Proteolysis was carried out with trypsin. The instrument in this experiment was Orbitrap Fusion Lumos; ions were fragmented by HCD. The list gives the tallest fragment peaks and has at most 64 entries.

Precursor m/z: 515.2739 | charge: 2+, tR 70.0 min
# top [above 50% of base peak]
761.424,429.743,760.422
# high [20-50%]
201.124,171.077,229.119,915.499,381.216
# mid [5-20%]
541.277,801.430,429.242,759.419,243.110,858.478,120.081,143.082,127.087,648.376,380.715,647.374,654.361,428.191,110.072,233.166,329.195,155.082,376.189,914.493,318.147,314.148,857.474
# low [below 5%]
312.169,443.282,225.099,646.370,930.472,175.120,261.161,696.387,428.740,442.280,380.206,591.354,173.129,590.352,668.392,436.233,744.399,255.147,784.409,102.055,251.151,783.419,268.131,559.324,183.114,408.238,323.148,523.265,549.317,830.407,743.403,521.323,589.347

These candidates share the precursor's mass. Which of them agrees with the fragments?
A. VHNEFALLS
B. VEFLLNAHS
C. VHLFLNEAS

Option: B; peptide: VEFLLNAHS. For the b and y ions, the match counts are 2 for A, 9 for B and 1 for C.

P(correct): 0.99
Assigned peaks: Imm-E at 102.055, Imm-H at 110.072, Imm-F at 120.081, a2 at 201.124, y2-H2O at 225.099, b2 at 229.119, y2 at 243.110, y3 at 314.148, int. NAH at 323.148, b3 at 376.189, y4 at 428.191, int. LNAH at 436.233, y5-H2O at 523.265, y5 at 541.277, y6 at 654.361, y7-H2O at 783.419, y7-NH3 at 784.409, y7 at 801.430, y8 at 930.472